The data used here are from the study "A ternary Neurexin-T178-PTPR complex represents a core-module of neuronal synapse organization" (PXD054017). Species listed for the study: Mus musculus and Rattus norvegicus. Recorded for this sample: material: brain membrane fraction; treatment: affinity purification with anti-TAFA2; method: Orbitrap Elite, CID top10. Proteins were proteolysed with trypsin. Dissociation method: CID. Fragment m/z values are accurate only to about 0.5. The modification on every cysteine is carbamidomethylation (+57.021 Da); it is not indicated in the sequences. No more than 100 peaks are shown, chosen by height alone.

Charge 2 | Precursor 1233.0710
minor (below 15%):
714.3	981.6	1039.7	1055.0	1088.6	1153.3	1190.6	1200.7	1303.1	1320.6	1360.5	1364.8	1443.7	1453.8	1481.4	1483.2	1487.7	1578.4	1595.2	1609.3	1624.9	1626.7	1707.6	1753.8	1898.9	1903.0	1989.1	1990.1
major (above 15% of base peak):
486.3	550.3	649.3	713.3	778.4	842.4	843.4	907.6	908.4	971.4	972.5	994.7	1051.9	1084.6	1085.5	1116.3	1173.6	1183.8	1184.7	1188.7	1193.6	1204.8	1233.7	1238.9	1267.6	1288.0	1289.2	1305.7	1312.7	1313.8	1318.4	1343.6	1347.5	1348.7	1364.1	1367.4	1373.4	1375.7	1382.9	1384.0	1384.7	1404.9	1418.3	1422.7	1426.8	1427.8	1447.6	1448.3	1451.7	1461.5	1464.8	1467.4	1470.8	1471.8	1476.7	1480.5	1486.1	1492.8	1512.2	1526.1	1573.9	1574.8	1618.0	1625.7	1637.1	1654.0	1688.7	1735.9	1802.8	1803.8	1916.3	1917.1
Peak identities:
550.3  y4
713.3  y5 +Y
842.4  y6 +E
971.4  y7 +E
1084.6  y8 +L
1312.7  y10 +EV
1426.8  y11 +N
1573.9  y12 +F
1802.8  y14 +DN
778.4  b7
1039.7  b9 +NF
1476.7  b13-H2O
1735.9  b15-NH3
1898.9  b16-NH3
714.3  y5 isotope
972.5  y7 isotope
1085.5  y8 isotope
1574.8  y12 isotope
1803.8  y14 isotope
Possible identities:
#1 LYSLSVDNFNEVLEEYPMM(ox)R, probability 50%
#2 LYSLSVDNFNEVLEEYPM(ox)MR, probability 50%
Neutral mass: 2464.127 Da